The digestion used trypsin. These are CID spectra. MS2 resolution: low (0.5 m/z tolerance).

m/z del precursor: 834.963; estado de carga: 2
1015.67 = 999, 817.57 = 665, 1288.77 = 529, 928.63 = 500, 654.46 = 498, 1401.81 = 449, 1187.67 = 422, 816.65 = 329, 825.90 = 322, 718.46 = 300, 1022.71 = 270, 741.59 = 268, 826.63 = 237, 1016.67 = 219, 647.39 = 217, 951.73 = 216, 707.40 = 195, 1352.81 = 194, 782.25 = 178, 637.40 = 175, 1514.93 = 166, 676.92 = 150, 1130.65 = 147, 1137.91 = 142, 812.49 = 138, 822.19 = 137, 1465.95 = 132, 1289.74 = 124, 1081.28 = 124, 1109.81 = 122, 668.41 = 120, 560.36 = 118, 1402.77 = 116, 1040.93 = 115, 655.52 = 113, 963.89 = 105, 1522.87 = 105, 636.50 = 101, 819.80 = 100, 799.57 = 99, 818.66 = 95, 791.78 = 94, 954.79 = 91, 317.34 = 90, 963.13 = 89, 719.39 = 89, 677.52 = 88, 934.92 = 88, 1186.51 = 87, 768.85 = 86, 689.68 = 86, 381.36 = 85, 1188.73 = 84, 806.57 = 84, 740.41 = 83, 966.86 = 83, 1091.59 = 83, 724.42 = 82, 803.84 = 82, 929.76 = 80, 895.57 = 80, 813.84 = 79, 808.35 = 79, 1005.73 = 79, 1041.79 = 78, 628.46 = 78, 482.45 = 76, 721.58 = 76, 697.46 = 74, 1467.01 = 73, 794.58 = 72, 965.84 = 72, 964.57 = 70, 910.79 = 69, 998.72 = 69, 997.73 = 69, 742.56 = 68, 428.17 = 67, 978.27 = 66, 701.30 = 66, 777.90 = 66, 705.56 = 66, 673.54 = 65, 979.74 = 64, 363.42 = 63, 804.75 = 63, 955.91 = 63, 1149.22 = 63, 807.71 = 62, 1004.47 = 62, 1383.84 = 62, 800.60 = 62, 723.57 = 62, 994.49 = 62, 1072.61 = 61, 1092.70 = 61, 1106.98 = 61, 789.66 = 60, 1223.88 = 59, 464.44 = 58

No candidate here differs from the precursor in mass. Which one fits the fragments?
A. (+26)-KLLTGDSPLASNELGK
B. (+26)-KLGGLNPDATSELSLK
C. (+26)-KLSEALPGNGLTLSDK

It is A, (+26)-KLLTGDSPLASNELGK.

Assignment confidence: 0.85
Peak annotations:
y3 317.34
y5 560.36
y6 647.39
y7 718.46
y9 928.63
y10 1015.67
y11 1130.65
y12 1187.67
y13 1288.77
y14 1401.81
y15 1514.93
b3 381.36
b4 482.45
b6 654.46
b7 741.59
b9 951.73
b10 1022.71
b11 1109.81
b12 1223.88
b13 1352.81
b13^2 676.92
b14 1465.95
b15 1522.87
y10-H2O 997.73
y14-H2O 1383.84
b3-H2O 363.42
b4-H2O 464.44
b6-H2O 636.50
b6-NH3 637.40
b7-H2O 723.57
b7-NH3 724.42
b10-NH3 1005.73
parent-H2O^2 825.90
b6 M+1 655.52
y7 M+1 719.39
b7 M+1 742.56
y9 M+1 929.76
y10 M+1 1016.67
y12 M+1 1188.73
y13 M+1 1289.74
y14 M+1 1402.77
b14 M+1 1467.01